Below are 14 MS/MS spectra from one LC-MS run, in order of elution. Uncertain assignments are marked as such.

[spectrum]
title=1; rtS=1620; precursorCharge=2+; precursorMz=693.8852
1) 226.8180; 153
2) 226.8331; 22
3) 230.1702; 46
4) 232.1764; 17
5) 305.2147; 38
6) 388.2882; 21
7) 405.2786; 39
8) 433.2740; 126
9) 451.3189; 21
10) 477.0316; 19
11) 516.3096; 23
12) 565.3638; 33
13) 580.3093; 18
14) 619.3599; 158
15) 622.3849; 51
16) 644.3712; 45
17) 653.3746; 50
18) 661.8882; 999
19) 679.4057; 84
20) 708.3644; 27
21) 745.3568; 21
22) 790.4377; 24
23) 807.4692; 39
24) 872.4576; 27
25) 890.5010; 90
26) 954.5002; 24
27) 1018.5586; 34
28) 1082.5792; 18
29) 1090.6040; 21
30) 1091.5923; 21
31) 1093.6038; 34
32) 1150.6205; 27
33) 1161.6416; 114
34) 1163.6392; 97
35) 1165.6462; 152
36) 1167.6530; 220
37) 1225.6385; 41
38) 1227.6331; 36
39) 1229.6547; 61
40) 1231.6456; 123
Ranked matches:
1) [+304.2071]-QM[+15.9949]QGGGGK[+304.2071] 0.99
Modifications: a TMTpro tag on the N-terminus, oxidation on M2 and a TMTpro tag on K8 | Formula: C45[13C]14H101N13[15N]4O18S | Explained intensity: 53%
Fragment annotation: 451.3189 y1, 565.3638 y3, 622.3849 y4, 679.4057 y5, 807.4692 y6, 954.5002 y7, 433.2740 b1, 580.3093 b2, 708.3644 b3, 790.4377 y6-NH3, 890.5010 y7-CH4SO, 516.3096 b2-CH4SO, 644.3712 b3-CH4SO, 872.4576 b7-CH4SO, 405.2786 a1, 661.8882 parent-CH4SO++, 305.2147 whole tag

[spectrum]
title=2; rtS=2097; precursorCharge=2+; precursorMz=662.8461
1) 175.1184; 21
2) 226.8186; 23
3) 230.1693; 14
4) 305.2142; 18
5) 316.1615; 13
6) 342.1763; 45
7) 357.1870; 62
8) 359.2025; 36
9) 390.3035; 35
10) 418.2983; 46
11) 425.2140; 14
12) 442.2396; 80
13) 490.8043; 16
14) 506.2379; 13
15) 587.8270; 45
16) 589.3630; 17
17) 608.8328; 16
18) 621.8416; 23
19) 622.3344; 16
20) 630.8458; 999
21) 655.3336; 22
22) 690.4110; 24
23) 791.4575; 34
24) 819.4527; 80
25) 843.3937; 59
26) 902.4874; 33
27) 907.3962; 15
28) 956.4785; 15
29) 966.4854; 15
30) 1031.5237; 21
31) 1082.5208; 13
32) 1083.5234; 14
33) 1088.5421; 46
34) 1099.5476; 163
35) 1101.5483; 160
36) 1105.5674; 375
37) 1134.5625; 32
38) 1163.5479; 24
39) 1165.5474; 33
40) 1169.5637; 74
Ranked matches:
1) [+304.2071]-IGNTEM[+15.9949]PSR 0.90
Modifications: a TMTpro tag on the N-terminus and oxidation on M6 | Formula: C48[13C]7H94N14[15N]2O19S | Explained intensity: 56%
Fragment annotation: 175.1184 y1, 359.2025 y3, 506.2379 y4, 907.3962 y8, 418.2983 b1, 589.3630 b3, 690.4110 b4, 819.4527 b5, 966.4854 b6, 342.1763 y3-NH3, 442.2396 y4-CH4SO, 843.3937 y8-CH4SO, 902.4874 b6-CH4SO, 390.3035 a1, 791.4575 a5, 630.8458 parent-CH4SO++, 305.2142 whole tag

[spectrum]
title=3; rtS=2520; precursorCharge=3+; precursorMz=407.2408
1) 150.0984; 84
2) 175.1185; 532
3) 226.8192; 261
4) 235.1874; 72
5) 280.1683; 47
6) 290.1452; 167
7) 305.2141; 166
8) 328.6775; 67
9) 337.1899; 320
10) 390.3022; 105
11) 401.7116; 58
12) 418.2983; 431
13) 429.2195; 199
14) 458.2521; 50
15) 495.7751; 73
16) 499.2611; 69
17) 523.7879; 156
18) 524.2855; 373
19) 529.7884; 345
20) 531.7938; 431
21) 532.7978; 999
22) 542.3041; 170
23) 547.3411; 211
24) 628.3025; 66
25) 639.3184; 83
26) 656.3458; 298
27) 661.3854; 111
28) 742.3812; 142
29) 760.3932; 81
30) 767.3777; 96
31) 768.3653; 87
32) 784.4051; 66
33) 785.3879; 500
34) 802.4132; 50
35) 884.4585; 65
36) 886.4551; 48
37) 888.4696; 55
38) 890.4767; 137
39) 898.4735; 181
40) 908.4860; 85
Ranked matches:
1) [+304.2071]-LENLRDR 0.95
Modifications: a TMTpro tag on the N-terminus | Formula: C45[13C]7H91N15[15N]2O16 | Explained intensity: 47%
Fragment annotation: 175.1185 y1, 290.1452 y2, 280.1683 y4++, 337.1899 y5++, 802.4132 y6, 401.7116 y6++, 418.2983 b1, 547.3411 b2, 661.3854 b3, 429.2195 y3-NH3, 542.3041 y4-NH3, 656.3458 y5-NH3, 328.6775 y5-NH3++, 784.4051 y6-H2O, 785.3879 y6-NH3, 390.3022 a1, 499.2611 internal-NLRD, 305.2141 whole tag

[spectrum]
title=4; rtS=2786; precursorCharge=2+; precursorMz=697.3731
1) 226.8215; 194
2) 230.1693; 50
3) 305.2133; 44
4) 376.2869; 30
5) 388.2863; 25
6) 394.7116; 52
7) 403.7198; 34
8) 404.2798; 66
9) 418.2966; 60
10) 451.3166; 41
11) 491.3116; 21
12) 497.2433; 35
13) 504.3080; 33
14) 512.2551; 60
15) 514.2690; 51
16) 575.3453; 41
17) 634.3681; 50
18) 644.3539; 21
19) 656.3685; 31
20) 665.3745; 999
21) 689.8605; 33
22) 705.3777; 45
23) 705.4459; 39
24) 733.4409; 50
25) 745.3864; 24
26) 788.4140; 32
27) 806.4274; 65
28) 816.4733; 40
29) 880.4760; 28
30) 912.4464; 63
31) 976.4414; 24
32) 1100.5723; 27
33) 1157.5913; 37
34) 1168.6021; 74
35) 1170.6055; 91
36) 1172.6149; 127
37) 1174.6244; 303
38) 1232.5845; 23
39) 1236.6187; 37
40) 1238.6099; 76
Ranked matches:
1) [+304.2071]-LSEVM[+15.9949]PGAGGR 0.90
Modifications: a TMTpro tag on the N-terminus and oxidation on M5 | Formula: C52[13C]7H101N15[15N]2O19S | Explained intensity: 47%
Fragment annotation: 514.2690 y6, 976.4414 y10, 418.2966 b1, 634.3681 b3, 733.4409 b4, 880.4760 b5, 497.2433 y6-NH3, 912.4464 y10-CH4SO, 816.4733 b5-CH4SO, 705.4459 a4, 665.3745 parent-CH4SO++, 305.2133 whole tag

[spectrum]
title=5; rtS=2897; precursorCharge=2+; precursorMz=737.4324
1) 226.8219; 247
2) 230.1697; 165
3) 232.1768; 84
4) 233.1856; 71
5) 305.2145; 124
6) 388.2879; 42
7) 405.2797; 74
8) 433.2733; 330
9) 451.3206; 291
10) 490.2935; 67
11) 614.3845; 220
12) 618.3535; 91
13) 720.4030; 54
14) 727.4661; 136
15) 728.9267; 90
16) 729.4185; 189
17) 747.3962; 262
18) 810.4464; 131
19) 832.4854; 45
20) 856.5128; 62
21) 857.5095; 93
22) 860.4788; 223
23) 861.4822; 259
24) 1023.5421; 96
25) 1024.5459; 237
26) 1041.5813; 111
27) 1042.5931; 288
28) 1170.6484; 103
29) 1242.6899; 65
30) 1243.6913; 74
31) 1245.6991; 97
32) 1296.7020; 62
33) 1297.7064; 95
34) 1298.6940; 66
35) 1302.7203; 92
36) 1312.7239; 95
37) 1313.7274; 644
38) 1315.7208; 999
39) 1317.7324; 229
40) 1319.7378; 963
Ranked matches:
1) [+304.2071]-QGQELYK[+304.2071] 0.99
Modifications: a TMTpro tag on the N-terminus and a TMTpro tag on K7 | Formula: C54[13C]14H110N12[15N]4O19 | Explained intensity: 29%
Fragment annotation: 451.3206 y1, 614.3845 y2, 727.4661 y3, 856.5128 y4, 1041.5813 y6, 433.2733 b1, 490.2935 b2, 618.3535 b3, 747.3962 b4, 860.4788 b5, 1023.5421 b6, 405.2797 a1, 832.4854 a5, 728.9267 parent-NH3++, 305.2145 whole tag

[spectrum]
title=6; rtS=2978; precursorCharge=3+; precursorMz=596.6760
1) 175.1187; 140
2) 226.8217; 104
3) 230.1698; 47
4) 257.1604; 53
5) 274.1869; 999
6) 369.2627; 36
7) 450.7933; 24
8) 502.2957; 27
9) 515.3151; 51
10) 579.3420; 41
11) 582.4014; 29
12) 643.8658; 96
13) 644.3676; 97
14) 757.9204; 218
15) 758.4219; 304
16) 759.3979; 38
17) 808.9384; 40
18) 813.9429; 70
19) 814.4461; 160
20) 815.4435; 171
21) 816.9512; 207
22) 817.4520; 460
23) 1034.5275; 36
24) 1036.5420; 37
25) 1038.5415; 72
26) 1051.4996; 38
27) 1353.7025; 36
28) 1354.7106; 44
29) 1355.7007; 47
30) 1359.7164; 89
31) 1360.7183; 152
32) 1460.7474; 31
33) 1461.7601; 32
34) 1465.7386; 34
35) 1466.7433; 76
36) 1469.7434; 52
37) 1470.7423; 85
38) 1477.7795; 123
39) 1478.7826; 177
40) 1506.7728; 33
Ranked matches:
1) [+304.2071]-K[+304.2071]YEQEIDVR 0.99
Modifications: a TMTpro tag on the N-terminus and a TMTpro tag on K1 | Formula: C67[13C]14H132N16[15N]4O24 | Explained intensity: 47%
Fragment annotation: 175.1187 y1, 274.1869 y2, 502.2957 y4, 759.3979 y6, 1051.4996 y8, 369.2627 b1++, 450.7933 b2++, 515.3151 b3++, 579.3420 b4++, 643.8658 b5++, 757.9204 b7++, 257.1604 y2-NH3, 644.3676 b5++ M+1, 758.4219 b7++ M+1

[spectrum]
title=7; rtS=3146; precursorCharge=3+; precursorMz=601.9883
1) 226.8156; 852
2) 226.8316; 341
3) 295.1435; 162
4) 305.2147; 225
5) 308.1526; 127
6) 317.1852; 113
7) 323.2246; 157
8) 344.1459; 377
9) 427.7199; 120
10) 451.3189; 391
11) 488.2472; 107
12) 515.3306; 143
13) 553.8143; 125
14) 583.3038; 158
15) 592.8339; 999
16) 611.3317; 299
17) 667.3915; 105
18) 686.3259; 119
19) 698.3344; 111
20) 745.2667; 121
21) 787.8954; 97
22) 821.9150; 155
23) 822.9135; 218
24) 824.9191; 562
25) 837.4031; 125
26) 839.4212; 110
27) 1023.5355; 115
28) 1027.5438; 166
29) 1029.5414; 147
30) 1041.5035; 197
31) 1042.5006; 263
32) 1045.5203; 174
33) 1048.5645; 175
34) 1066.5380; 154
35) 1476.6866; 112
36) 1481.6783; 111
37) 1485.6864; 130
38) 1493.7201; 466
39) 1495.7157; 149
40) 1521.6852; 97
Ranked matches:
1) [+304.2071]-YDDRPWSEK[+304.2071] 0.85
Modifications: a TMTpro tag on the N-terminus and a TMTpro tag on K9 | Formula: C69[13C]14H124N16[15N]4O24 | Explained intensity: 19%
Fragment annotation: 451.3189 y1, 667.3915 y3, 553.8143 y6++, 611.3317 y7++, 583.3038 b2, 698.3344 b3, 427.7199 b4++, 837.4031 b4-NH3, 305.2147 whole tag

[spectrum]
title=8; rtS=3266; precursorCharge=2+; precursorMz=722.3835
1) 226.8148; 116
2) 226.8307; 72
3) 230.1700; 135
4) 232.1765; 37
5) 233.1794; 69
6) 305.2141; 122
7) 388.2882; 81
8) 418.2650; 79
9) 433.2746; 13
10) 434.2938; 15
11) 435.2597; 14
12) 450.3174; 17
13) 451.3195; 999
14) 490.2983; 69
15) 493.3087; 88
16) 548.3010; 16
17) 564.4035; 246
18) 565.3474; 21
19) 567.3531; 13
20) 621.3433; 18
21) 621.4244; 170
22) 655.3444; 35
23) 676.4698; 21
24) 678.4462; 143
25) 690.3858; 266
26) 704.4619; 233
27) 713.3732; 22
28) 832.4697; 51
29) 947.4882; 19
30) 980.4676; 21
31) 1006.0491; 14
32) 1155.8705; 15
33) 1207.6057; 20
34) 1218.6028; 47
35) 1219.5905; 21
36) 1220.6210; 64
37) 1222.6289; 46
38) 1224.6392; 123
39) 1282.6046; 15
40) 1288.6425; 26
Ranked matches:
1) [+304.2071]-QDTNM[+15.9949]LFVR 0.90
Modifications: a TMTpro tag on the N-terminus and oxidation on M5 | Formula: C56[13C]7H103N15[15N]2O19S | Explained intensity: 15%
Fragment annotation: 433.2746 b1, 548.3010 b2, 832.4697 y7-CH4SO, 947.4882 y8-CH4SO, 621.3433 a3, 690.3858 parent-CH4SO++, 713.3732 parent-H2O++, 305.2141 whole tag

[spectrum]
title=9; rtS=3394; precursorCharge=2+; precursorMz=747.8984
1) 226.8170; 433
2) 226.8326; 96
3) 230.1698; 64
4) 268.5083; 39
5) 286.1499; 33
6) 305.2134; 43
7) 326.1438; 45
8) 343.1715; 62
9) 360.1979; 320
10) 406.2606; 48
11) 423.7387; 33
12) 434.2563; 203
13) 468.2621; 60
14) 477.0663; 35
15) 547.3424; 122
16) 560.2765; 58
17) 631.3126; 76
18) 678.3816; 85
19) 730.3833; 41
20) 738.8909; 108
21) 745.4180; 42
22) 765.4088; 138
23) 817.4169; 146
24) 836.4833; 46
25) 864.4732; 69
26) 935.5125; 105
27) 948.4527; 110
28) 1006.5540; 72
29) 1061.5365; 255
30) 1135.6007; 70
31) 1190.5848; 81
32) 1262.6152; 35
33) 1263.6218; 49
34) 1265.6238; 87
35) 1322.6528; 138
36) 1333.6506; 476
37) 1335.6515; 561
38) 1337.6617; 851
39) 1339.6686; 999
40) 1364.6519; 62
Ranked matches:
1) [+304.2071]-ELMSVAAEGQR 0.99
Modifications: a TMTpro tag on the N-terminus | Formula: C56[13C]7H108N16[15N]2O21S | Explained intensity: 35%
Fragment annotation: 360.1979 y3, 560.2765 y5, 631.3126 y6, 730.3833 y7, 817.4169 y8, 948.4527 y9, 1061.5365 y10, 434.2563 b1, 547.3424 b2, 678.3816 b3, 765.4088 b4, 864.4732 b5, 935.5125 b6, 1006.5540 b7, 1135.6007 b8, 286.1499 y2-NH3, 343.1715 y3-NH3, 406.2606 a1, 836.4833 a5, 738.8909 parent-H2O++, 305.2134 whole tag

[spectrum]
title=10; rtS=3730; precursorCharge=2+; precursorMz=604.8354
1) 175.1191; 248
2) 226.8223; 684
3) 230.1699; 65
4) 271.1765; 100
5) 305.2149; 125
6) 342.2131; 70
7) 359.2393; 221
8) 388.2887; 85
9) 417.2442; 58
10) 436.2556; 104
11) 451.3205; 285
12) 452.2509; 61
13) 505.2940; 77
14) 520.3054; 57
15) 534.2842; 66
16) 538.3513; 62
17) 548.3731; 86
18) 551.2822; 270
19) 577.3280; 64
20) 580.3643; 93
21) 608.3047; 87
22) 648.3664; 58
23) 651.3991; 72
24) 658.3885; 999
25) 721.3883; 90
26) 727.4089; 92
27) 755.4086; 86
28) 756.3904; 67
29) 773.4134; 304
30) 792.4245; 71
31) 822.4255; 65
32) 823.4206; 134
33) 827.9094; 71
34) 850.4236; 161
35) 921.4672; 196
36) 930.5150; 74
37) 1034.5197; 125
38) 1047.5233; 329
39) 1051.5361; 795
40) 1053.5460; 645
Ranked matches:
1) [+304.2071]-MNIEELR 0.50
Fragment annotation: 175.1191 y1, 417.2442 y3, 773.4134 y6, 436.2556 b1, 792.4245 b4, 921.4672 b5, 271.1765 y2-NH3, 755.4086 y6-H2O, 756.3904 y6-NH3, 305.2149 whole tag

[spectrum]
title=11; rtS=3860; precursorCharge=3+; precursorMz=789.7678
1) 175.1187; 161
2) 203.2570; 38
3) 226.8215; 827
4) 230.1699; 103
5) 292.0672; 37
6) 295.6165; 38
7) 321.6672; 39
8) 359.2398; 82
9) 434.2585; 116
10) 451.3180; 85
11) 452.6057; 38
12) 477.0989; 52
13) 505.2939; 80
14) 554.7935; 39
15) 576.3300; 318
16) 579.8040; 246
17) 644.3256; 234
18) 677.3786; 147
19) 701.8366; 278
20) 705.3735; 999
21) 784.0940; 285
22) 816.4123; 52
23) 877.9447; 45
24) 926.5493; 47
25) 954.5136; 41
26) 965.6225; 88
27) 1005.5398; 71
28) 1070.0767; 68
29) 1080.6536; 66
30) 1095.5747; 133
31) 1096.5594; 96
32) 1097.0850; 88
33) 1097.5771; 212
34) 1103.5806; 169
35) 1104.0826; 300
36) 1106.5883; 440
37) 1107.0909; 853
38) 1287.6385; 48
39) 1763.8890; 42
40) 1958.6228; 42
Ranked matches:
1) [+304.2071]-K[+304.2071]LDDEWRQEAEALR 0.90
Modifications: a TMTpro tag on the N-terminus and a TMTpro tag on K1 | Formula: C91[13C]14H169N25[15N]4O32 | Explained intensity: 26%
Fragment annotation: 175.1187 y1, 359.2398 y3, 816.4123 y7, 579.8040 y9++, 1287.6385 y10, 644.3256 y10++, 701.8366 y11++, 965.6225 b3, 1080.6536 b4, 1097.0850 b13++, 954.5136 y8-H2O, 784.0940 parent-NH3+++, 1097.5771 b13++ M+1

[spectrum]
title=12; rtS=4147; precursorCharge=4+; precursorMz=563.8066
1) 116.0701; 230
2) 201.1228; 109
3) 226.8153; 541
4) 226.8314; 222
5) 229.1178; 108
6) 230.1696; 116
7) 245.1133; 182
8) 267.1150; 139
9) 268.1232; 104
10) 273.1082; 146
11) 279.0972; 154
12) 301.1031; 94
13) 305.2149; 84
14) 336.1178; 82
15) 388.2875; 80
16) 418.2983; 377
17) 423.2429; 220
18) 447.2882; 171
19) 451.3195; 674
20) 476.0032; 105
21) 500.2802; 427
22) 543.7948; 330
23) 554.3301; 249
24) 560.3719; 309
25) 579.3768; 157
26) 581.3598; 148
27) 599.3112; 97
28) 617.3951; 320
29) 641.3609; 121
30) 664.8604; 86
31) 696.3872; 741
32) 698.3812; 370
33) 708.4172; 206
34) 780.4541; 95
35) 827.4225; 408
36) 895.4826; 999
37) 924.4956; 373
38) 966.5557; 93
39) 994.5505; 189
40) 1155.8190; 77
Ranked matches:
1) [+304.2071]-LYDLDIESPGHEQK[+304.2071] 0.99
Modifications: a TMTpro tag on the N-terminus and a TMTpro tag on K14 | Formula: C88[13C]14H160N20[15N]4O32 | Explained intensity: 48%
Fragment annotation: 451.3195 y1, 579.3768 y2, 708.4172 y3, 423.2429 y4++, 500.2802 y6++, 543.7948 y7++, 664.8604 y9++, 418.2983 b1, 581.3598 b2, 696.3872 b3, 924.4956 b5, 599.3112 y8-H2O++, 827.4225 y12-H2O++, 201.1228 internal-DL-CO, 229.1178 internal-DL, 279.0972 internal-YD, 305.2149 whole tag

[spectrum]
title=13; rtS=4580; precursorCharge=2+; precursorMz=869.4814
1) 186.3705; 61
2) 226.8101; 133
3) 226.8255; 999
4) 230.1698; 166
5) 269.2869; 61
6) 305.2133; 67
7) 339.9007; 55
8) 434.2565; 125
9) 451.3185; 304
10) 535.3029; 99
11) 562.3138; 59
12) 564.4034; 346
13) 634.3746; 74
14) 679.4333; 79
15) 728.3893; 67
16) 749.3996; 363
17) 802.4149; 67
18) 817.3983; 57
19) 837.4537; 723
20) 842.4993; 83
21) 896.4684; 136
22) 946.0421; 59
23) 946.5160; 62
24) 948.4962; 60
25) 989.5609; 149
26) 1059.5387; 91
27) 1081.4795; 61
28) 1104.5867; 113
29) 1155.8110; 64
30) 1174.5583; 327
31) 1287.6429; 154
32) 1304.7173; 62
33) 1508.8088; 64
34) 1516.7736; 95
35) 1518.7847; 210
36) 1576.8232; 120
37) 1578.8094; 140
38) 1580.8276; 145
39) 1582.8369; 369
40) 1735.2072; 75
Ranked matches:
1) [+304.2071]-ETVDFYDLK[+304.2071] 0.99
Modifications: a TMTpro tag on the N-terminus and a TMTpro tag on K9 | Formula: C68[13C]14H126N12[15N]4O24 | Explained intensity: 39%
Fragment annotation: 451.3185 y1, 564.4034 y2, 679.4333 y3, 842.4993 y4, 989.5609 y5, 1104.5867 y6, 1304.7173 y8, 434.2565 b1, 535.3029 b2, 634.3746 b3, 749.3996 b4, 896.4684 b5, 1059.5387 b6, 1174.5583 b7, 1287.6429 b8, 305.2133 whole tag

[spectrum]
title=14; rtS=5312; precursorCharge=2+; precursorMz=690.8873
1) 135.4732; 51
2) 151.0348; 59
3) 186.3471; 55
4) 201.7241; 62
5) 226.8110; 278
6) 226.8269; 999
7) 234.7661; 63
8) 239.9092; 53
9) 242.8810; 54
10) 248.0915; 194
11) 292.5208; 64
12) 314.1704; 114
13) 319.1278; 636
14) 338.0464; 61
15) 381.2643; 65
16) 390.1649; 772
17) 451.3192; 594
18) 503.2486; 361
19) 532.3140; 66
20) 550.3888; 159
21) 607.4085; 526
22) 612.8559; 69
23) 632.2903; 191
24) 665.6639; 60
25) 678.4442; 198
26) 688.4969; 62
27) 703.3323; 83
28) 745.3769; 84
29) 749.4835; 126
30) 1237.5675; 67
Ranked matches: unidentified

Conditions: The protease here was trypsin. Instrument = Orbitrap Fusion Lumos.